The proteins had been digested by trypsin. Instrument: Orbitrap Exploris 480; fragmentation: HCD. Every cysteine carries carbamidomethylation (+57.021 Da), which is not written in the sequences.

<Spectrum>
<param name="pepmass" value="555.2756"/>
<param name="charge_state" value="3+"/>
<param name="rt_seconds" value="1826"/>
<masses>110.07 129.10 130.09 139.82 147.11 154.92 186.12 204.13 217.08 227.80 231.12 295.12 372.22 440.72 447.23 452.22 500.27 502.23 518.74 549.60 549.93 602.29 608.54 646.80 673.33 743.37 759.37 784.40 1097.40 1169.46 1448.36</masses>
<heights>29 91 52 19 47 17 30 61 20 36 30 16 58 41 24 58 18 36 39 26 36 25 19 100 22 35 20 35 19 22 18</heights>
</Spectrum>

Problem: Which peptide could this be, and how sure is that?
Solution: DETRPGKHDQGAPAGK - confident, 99%

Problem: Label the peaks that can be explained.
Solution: {"imm H": 110.07, "y1-H2O+": 129.10, "y1-NH3+": 130.09, "y1+": 147.11, "y2-H2O+": 186.12, "y2+": 204.13, "a2+": 217.08, "y4+": 372.22, "y9++": 440.72, "b8-H2O++": 452.22, "y6+": 500.27, "b4+": 502.23, "b9++": 518.74, "precursor-NH3+++": 549.60, "b11-H2O++": 602.29, "b12++": 646.80, "y8+": 743.37, "b15++": 759.37, "b7+": 784.40}